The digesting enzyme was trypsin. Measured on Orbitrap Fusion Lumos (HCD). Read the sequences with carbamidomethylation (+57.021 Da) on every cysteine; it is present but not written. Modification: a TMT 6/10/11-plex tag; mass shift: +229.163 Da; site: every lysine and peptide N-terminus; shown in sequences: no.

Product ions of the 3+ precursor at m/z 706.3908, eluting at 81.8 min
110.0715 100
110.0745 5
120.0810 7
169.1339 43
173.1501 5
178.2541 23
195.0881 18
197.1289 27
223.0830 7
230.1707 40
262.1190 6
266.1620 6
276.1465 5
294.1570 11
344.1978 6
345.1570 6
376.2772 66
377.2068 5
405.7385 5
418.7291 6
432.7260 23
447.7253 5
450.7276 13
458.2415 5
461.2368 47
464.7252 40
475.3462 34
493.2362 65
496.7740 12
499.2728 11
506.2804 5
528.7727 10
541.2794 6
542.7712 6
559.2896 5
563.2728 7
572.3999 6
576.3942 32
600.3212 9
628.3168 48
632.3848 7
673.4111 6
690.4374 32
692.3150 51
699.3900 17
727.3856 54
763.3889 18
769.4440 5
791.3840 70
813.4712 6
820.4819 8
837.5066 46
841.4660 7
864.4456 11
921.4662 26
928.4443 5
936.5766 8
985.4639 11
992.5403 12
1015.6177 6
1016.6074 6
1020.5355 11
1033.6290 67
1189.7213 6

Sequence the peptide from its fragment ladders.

The neutral mass calculated from the precursor m/z 706.3908 and charge 3+ is 2116.151 Da.

The y series is read from the C-terminus and starts from water plus a proton (19.018):
y1 376.2772: +357.2594 = K(+229.16)
y2 475.3462: +99.0690 = V
y3 576.3942: +101.0480 = T
y4 690.4374: +114.0432 = N
y5 837.5066: +147.0692 = F
y6 936.5766: +99.0700 = V
y7 1033.6290: +97.0524 = P
y? 1189.7213: +156.0923 = maybe R, or G + V; order not shown
Delta mass, final y ion to intact peptide (MH+): 927.44 = an unread stretch

From a start of one proton (1.007), the b ions read from the N-terminal end:
b1 377.2068: +376.1995 = M(+15.99) with the terminal +229.16
b? 563.2728: +186.0660 = maybe W, or A + D, or E + G; order not shown
b? 692.3150: +129.0422 = E
b? 791.3840: +99.0690 = V
b? 928.4443: +137.0603 = H
b? 985.4639: +57.0196 = G

b 985.4639 plus y 1033.6290 differs from the neutral mass plus two protons by 99.07 = V

The steps fix M[+15.9949][186.0660]EVHGVPVFNTVK, where a mass stands for residues that they leave open.

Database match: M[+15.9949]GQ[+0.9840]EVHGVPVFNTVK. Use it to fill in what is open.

GQ[+0.9840] accounts for the 186.0660 gap (calc. 186.064).
Whole peptide: calculated 2116.139 Da, measured 2116.151.

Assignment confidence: 0.98
Interpreted peaks:
110.07: immonium H
120.08: immonium F
169.13: internal-VP-CO
195.09: internal-HG
197.13: internal-VP
230.17: cleaved tag
262.12: internal-FN
294.16: internal-VHG
344.20: internal-PVF
376.28: y1
377.21: b1
458.24: internal-PVFN
464.73: b6++
475.35: y2
493.24: b7++
499.27: b3-CH4SO
542.77: b8++
559.29: internal-PVFNT
563.27: b3
576.39: y3
628.32: b4-CH4SO
673.41: y4-NH3
690.44: y4
692.32: b4
727.39: b5-CH4SO
763.39: a5
791.38: b5
820.48: y5-NH3
837.51: y5
864.45: b6-CH4SO
921.47: b7-CH4SO
928.44: b6
936.58: y6
985.46: b7
1015.62: y7-H2O
1016.61: y7-NH3
1020.54: b8-CH4SO
1033.63: y7
1189.72: y9